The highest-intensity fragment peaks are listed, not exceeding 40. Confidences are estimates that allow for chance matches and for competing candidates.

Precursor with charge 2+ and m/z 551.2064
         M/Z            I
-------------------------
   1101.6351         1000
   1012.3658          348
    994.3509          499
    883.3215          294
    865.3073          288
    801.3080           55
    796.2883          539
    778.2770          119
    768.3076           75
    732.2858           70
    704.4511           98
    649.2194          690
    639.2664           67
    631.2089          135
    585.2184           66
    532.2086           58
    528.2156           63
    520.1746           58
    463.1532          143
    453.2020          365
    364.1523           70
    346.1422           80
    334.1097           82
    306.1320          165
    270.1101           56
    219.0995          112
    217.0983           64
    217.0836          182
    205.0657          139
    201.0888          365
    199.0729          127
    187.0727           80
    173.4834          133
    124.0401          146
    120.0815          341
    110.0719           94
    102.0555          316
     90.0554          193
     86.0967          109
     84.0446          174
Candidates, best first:
1. GM[Oxidation]EEGEFSEA [very high]
Modifications: oxidation on M2 | Monoisotopic mass: 1100.3968 Da | Error: +1.3 ppm | Residues the ladder does not order: G1-M2
Explained peaks:
649.22 b6
796.29 b7
994.35 b9-H2O
201.09 y2-H2O
453.20 y4
1012.37 b9
120.08 imm F
102.06 imm E
883.32 b8
865.31 b8-H2O
90.06 y1
217.08 int SE
84.04 imm E-H2O
306.13 y3
463.15 b4
205.07 b2
631.21 b6-H2O
199.07 int SE-H2O
778.28 b7-H2O
219.10 y2
334.11 b3
346.14 int EFS-H2O
187.07 int EG
768.31 y7
732.29 b7-CH4SO
364.15 int EFS
639.27 y6
585.22 b6-CH4SO
520.17 b5
270.11 b3-CH4SO

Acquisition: Origin (species): Homo sapiens. Recorded for this sample: run type: fraction series; strain: SK-N-MC expressing HLA-A*02:01; material: cells; health: Ewing sarcoma; treatment: untreated; extract: HLA class I peptides (bb7.2 immunoprecipitation); fraction: 3. The spectra come from peptides that were not subjected to protease digestion. Which instrument? Orbitrap Fusion.